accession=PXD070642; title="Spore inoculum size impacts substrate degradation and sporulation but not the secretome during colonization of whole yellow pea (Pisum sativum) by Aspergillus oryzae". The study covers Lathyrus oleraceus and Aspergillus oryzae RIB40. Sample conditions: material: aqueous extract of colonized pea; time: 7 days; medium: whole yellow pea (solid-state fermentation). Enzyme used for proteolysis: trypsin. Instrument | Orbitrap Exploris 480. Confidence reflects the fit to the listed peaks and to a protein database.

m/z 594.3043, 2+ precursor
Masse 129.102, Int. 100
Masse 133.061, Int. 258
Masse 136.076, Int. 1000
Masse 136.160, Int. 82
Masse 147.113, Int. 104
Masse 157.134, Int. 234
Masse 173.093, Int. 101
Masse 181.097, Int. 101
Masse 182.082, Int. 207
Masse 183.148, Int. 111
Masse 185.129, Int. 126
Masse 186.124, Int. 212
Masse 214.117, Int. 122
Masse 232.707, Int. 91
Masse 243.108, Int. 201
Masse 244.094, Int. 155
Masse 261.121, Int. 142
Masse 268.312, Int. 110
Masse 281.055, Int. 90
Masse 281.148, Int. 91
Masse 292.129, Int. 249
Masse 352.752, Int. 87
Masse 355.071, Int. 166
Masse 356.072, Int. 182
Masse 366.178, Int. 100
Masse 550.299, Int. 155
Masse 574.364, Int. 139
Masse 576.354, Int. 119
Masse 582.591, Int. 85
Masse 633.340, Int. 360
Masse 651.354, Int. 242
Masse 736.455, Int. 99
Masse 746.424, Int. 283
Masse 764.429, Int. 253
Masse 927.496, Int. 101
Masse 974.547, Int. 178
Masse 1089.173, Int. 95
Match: HLDLATIYQN
Estimated confidence: 99%
Modifications: none | Elemental formula: C53H82N14O17 | Theoretical neutral mass: 1186.5982 Da | Precursor error: -3.5 ppm | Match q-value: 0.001 | Source protein: D-xylose reductase [NAD(P)H] (AO090023000264, Q2UHY1) | Location: 44-53 | Taxon: Aspergillus oryzae | Observed mass: 1186.594 Da | Order not fixed by the main ion series: H1-D3, L4-A5
Interpreted peaks: y1+ = 133.061, immonium Y = 136.076, LA-CO internal = 157.134, AT internal = 173.093, LA internal = 185.129, y2-H2O+ = 243.108, y2-NH3+ = 244.094, y2+ = 261.121, YQ internal = 292.129, b3+ = 366.178, b5+ = 550.299, b6-H2O+ = 633.340, b6+ = 651.354, b7-H2O+ = 746.424, b7+ = 764.429, b8+ = 927.496